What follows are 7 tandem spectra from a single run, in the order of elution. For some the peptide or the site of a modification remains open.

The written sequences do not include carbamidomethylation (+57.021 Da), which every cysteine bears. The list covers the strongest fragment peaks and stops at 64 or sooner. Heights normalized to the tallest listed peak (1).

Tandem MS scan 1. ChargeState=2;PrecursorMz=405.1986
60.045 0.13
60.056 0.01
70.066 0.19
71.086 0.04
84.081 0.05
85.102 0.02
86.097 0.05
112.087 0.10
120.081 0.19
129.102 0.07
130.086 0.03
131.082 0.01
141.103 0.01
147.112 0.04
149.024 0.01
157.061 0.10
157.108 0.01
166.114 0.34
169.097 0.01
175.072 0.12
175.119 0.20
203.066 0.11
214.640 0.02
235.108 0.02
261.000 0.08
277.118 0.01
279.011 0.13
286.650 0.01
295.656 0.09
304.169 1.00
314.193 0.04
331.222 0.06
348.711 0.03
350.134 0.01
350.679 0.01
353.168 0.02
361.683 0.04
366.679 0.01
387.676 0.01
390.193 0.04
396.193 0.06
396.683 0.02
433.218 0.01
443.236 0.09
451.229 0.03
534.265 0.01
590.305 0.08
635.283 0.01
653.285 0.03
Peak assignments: none made
Call: no reliable match

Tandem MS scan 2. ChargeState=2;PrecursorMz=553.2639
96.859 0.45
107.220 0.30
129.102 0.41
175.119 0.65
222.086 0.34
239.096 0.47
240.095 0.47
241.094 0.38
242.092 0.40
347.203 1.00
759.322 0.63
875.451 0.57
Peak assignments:
175.119,y1
347.203,y3
759.322,b7
Call: GRDEVSDTAR
Confidence in the match: 40%
Other contenders: other, 60%

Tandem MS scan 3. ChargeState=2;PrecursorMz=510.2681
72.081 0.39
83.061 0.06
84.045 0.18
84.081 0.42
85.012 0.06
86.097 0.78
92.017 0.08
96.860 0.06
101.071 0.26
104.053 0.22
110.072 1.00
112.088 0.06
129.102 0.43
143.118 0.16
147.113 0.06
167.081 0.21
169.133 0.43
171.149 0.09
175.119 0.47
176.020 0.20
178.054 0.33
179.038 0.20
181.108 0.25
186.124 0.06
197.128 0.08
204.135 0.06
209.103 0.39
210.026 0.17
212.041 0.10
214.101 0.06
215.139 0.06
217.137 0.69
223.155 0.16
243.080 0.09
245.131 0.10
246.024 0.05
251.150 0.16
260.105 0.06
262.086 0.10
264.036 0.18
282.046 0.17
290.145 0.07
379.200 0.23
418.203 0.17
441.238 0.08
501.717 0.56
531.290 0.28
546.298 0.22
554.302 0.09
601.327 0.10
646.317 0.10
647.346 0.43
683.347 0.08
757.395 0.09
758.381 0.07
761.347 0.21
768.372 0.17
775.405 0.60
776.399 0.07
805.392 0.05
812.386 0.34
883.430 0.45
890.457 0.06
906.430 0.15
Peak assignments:
84.045,imm. Q-NH3
86.097,imm. L/I
101.071,imm. Q
104.053,imm. M
112.088,imm. R-NH3
175.119,y1
217.137,a2
245.131,b2
379.200,y7-H2O++
546.298,y5
647.346,y6
757.395,y7-H2O
758.381,y7-NH3
775.405,y7
Call: IMQTGNSLR
Confidence in the match: 95%
Other contenders: none found
Modifications: none
Backbone bonds with an ion: 4 of 8
Organism: Pseudomonas aeruginosa
Residues whose order the peaks leave open: I1-M2, G5-L8

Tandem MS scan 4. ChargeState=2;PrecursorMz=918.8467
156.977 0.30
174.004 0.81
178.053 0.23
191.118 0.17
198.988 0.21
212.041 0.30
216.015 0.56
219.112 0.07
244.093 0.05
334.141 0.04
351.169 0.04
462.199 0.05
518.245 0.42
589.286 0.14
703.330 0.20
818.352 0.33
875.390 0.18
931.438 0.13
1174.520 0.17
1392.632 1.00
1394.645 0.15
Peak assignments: none made
Call: not identified

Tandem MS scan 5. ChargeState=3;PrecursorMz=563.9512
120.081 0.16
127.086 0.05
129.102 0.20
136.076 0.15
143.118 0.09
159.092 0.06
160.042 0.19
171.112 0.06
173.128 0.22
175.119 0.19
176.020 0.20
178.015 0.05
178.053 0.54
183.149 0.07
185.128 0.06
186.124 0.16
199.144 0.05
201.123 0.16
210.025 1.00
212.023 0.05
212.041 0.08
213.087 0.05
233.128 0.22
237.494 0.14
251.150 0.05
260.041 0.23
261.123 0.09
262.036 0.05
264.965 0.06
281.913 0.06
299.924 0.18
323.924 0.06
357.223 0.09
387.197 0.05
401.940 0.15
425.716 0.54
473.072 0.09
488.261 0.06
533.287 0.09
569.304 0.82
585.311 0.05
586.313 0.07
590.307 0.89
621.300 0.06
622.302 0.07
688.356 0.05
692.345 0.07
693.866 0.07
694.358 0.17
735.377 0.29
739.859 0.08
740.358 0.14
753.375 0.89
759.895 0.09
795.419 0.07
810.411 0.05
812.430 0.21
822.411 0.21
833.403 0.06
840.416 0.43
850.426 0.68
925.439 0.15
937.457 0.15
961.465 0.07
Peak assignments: none made
Call: no reliable match

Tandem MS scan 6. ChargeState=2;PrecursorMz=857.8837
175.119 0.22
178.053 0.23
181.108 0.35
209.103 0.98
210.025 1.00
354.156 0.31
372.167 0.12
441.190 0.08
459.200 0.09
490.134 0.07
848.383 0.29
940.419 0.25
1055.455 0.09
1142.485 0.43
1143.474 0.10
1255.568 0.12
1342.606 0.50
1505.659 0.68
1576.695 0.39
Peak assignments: none made
Call: none found
Some peaks fit a peptide that may have been co-isolated: HAYSISDEESFAMAR/2 at m/z 857.38, with y1 175.119, b2 209.103, b3 372.167, b4 459.200, y8 940.419, y10 1142.485, y11 1255.568, y13 1505.659, y14 1576.695

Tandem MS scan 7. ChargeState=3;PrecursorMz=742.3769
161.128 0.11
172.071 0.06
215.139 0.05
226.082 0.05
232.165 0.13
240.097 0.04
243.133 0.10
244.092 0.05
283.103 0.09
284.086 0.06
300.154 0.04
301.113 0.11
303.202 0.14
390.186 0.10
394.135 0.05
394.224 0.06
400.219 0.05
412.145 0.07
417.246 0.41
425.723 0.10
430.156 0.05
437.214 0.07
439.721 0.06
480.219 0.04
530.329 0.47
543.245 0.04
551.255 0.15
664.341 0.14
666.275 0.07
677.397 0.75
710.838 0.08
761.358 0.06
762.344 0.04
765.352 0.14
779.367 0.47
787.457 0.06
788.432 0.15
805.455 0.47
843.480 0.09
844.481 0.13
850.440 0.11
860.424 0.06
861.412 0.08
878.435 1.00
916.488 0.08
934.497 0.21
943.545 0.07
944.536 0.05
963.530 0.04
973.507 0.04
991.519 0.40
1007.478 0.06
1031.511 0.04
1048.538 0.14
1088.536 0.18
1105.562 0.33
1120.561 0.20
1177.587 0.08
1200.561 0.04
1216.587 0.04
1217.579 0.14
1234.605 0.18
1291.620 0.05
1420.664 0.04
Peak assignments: none made
Call: none found

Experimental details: Sampled organism(s): Pseudomonas aeruginosa PAO1. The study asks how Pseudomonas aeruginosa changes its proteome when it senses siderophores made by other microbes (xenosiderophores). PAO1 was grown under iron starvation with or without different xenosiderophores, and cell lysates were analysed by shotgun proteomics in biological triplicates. Sample details: strain: PAO1; material: cell lysate; medium: iron-starvation medium. Digest: trypsin. The instrument used was Q Exactive.